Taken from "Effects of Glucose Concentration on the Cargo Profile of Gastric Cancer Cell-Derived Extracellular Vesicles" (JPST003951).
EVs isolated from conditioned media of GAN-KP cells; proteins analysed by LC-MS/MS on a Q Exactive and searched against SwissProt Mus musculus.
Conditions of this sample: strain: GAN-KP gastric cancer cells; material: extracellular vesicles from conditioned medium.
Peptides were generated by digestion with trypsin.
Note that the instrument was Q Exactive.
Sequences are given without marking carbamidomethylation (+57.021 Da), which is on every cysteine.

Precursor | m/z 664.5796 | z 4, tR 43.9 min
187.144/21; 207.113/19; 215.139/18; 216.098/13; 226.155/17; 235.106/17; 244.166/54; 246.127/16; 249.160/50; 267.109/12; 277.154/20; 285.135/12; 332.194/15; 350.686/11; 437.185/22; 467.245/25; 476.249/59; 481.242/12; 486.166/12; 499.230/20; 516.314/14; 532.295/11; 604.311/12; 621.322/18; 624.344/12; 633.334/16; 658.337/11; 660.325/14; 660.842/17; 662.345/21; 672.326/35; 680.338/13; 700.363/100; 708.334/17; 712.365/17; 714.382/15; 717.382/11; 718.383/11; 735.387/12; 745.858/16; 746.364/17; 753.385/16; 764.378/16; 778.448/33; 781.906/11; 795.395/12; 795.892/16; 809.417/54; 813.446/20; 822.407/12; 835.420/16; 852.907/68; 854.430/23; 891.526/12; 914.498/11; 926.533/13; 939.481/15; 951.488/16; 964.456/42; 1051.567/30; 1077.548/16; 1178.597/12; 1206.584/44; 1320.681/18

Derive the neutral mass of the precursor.
2654.289 Da. Working: subtract the proton mass 1.00728 from the m/z, then multiply by 4.

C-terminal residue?
The residue is lysine (K).

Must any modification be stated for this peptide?
Modifications to report: none.

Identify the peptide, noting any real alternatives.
{"VREFTMAEIEHFVDPTEKDHPK": "secure"}

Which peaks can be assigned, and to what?
226.155 → y2-H2O
244.166 → y2
467.245 → y8-H2O 2+
476.249 → y8 2+
499.230 → int. HFVD
532.295 → b4
624.344 → y5
633.334 → b5
660.325 → p-NH3 4+
672.326 → b11 2+
708.334 → int. PTEKDH
735.387 → y6-H2O
745.858 → b12 2+
746.364 → b6-H2O
753.385 → y6
764.378 → b6
795.395 → b13 2+
795.892 → b13 2+ iso1
835.420 → b7
852.907 → b14 2+
854.430 → y7
951.488 → y8
964.456 → b8
1077.548 → b9
1206.584 → b10

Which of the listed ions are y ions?
y2, y5, y6, y7 and y8.

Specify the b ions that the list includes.
b4, b5, b6, b7, b8, b9, b10, b11, b12, b13 and b14.